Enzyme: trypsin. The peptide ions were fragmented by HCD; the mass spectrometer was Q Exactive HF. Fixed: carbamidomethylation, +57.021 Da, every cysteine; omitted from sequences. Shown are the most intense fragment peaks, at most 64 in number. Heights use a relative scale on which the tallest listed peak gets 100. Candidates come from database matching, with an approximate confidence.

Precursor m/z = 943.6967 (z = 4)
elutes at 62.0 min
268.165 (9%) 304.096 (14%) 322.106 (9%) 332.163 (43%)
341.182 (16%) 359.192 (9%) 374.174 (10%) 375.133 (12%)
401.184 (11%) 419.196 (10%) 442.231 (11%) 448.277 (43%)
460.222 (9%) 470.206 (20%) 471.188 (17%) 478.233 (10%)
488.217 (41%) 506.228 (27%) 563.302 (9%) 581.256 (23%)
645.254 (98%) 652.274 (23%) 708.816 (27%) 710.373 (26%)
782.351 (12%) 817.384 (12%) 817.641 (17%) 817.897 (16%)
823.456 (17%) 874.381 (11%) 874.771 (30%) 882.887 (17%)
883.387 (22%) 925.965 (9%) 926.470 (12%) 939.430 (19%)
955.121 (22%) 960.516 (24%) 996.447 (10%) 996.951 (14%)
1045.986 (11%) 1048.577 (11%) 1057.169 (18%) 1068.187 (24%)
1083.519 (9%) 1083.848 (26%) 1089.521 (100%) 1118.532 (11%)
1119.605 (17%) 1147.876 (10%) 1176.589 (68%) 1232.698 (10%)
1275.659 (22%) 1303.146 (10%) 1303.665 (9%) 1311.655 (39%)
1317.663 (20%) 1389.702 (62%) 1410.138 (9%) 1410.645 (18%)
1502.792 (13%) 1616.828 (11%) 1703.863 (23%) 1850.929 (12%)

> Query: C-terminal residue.
That is lysine (K).

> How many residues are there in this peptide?
33 amino acid residues.

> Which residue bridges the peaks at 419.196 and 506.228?
The separation is 87.032, consistent with serine (S) at residue mass 87.032.

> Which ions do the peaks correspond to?
448.277 [y4], 563.302 [y5 +D], 710.373 [y6 +F], 823.456 [y7 +I], 960.516 [y8 +H], 1176.589 [y10 +SE], 1275.659 [y11 +V], 1389.702 [y12 +N], 1502.792 [y13 +I], 1616.828 [y14 +N], 1703.863 [y15 +S], 1850.929 [y16 +F], 925.965 [y16²⁺], 1311.655 [y22²⁺], 874.771 [y22³⁺], 1057.169 [y27³⁺], 1089.521 [y28³⁺ +P], 1118.532 [y29³⁺ +S], 332.163 [b3 +LAM(ox)], 419.196 [b4 +S], 506.228 [b5 +S], 1303.146 [y22-NH3²⁺], 268.165 [b3-CH4SO], 401.184 [b4-H2O], 442.231 [b5-CH4SO], 488.217 [b5-H2O], 478.233 [a5], 304.096 [int. M(ox)SS-H2O], 322.106 [int. M(ox)SS], 645.254 [int. PPTSM(ox)D], 926.470 [y16²⁺+i]

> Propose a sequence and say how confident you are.
LAM(ox)SSPPTSM(ox)DPHFYNLFSNINVSEHIFDSLTK
ID confidence: 0.99
Also possible: -